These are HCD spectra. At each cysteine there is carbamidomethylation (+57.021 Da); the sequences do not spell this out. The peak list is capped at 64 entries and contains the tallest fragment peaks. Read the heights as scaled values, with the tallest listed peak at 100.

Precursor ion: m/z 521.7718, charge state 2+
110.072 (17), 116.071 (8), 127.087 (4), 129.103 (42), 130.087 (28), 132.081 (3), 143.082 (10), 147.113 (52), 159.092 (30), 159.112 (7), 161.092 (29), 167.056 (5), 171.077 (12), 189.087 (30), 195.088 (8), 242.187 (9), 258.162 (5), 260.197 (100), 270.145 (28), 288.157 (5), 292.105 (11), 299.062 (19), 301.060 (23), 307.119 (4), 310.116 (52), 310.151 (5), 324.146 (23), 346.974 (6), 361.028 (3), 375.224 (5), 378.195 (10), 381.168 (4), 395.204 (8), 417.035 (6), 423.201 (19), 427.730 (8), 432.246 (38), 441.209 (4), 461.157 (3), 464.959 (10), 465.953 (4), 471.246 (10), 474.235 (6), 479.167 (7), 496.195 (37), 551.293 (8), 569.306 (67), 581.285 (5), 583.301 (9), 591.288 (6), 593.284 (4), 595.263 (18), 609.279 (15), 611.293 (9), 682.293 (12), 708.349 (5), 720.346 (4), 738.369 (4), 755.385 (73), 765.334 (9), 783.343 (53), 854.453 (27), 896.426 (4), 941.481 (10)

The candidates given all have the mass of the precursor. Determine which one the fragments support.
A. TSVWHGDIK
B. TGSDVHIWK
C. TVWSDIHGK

(A)
Matches (b and y ions) = 17 for A, 4 for B and 6 for C.

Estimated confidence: very strong
Assigned peaks: {"110.072": "H immonium", "129.103": "y1-H2O", "130.087": "y1-NH3", "147.113": "y1", "159.092": "W immonium", "161.092": "a2", "171.077": "b2-H2O", "189.087": "b2", "195.088": "HG internal", "242.187": "y2-H2O", "260.197": "y2", "270.145": "b3-H2O", "288.157": "b3", "310.116": "HGD internal", "324.146": "WH internal", "375.224": "y3", "378.195": "y6(2+)", "381.168": "WHG internal", "423.201": "HGDI internal", "427.730": "y7(2+)", "432.246": "y4", "471.246": "y8(2+)", "474.235": "b4", "496.195": "WHGD internal", "551.293": "y5-H2O", "569.306": "y5", "583.301": "a5", "593.284": "b5-H2O", "611.293": "b5", "755.385": "y6", "765.334": "b7-H2O", "783.343": "b7", "854.453": "y7", "896.426": "b8", "941.481": "y8"}